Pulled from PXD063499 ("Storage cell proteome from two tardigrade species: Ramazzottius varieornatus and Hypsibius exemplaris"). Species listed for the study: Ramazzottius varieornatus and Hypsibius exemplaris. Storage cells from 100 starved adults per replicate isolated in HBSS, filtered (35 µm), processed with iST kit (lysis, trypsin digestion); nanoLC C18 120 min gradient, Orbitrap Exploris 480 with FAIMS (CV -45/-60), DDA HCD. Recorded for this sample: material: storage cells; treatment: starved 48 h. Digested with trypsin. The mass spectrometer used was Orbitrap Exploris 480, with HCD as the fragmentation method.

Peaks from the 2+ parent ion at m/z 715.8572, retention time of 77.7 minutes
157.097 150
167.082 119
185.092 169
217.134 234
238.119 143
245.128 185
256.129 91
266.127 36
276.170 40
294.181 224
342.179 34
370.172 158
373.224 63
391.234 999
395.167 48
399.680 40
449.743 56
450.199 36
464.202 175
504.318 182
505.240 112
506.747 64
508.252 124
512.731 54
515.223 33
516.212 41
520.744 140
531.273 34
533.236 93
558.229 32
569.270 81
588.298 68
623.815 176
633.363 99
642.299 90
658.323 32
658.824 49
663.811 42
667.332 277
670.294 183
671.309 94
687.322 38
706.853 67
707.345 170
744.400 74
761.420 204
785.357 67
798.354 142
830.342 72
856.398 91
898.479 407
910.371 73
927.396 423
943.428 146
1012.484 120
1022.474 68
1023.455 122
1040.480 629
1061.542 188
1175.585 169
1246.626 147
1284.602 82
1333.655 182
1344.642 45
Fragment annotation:
294.18	y2
391.23	y3
504.32	y4
633.36	y5
761.42	y6
898.48	y7
449.74	y7++
1061.54	y8
531.27	y8++
1175.59	y9
588.30	y9++
1246.63	y10
623.82	y10++
1333.66	y11
667.33	y11++
185.09	b2
256.13	b3
370.17	b4
533.24	b5
670.29	b6
798.35	b7
399.68	b7++
927.40	b8
464.20	b8++
1040.48	b9
520.74	b9++
569.27	b10++
1284.60	b11
276.17	y2-H2O
373.22	y3-H2O
744.40	y6-NH3
658.32	y11-H2O++
658.82	y11-NH3++
167.08	b2-H2O
238.12	b3-H2O
515.22	b5-H2O
516.21	b5-NH3
910.37	b8-NH3
1022.47	b9-H2O
1023.46	b9-NH3
157.10	a2
342.18	a4
505.24	a5
642.30	a6
1012.48	a9
706.85	precursor-H2O++
707.35	precursor-NH3++
217.13	int(PF-CO)
245.13	int(PF)
266.13	int(HQ)
395.17	int(HQE)
508.25	int(HQEL)
558.23	int(YHQE)
Candidate: PSANYHQELPFK
Match confidence: very strong, 99%
Lower-ranked matches: n/a
Monoisotopic mass: 1429.6990 Da
Intensity explained: 92%
Cleavages seen: 11 of 11
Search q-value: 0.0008
From protein: SAHS3 (RvY_01561-1, A0A1D1UKM2)
Taxon: Ramazzottius varieornatus
Observed mass: 1429.700 Da
Residues the ladder does not order: none